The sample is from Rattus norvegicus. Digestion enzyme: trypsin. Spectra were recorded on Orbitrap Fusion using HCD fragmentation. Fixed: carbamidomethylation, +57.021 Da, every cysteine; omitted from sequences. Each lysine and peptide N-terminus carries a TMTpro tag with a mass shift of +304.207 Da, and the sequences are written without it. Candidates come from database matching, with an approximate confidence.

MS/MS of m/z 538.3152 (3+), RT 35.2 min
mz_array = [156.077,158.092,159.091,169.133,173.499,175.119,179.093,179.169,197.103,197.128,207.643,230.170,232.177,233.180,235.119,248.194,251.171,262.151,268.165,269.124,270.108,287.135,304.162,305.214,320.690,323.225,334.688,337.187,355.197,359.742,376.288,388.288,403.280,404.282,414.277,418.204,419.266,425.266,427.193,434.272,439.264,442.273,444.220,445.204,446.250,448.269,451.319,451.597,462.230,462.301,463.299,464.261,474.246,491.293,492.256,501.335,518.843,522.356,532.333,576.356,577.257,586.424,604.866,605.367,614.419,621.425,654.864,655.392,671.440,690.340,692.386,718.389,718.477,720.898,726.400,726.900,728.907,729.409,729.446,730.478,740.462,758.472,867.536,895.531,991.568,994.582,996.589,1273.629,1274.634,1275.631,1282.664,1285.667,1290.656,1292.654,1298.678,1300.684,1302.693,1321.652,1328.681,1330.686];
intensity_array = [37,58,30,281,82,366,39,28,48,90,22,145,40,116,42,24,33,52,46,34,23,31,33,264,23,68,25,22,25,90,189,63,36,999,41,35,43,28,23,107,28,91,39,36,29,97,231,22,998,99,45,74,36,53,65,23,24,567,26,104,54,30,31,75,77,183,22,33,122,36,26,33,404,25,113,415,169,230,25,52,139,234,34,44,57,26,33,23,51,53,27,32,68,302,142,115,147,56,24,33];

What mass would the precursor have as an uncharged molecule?
(m/z − 1.00728) × 3 = 1611.924 Da.

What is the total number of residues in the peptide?
Residues: 8.

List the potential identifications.
WKIDGTER (confident)

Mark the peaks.
ion	m/z
y1-NH3	158.09
Imm-W	159.09
y1	175.12
y2-NH3	287.14
y2	304.16
intact tag	305.21
y4-H2O	444.22
y4-NH3	445.20
y4	462.23
b2++	462.30
a1	463.30
b1	491.29
b3++	518.84
b4++	576.36
y5	577.26
b5++	604.87
b6++	655.39
y6	690.34

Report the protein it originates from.
Ig kappa chain C region, B allele (P01835), residues 40 to 47 (not unique: other genes encoding it, 4).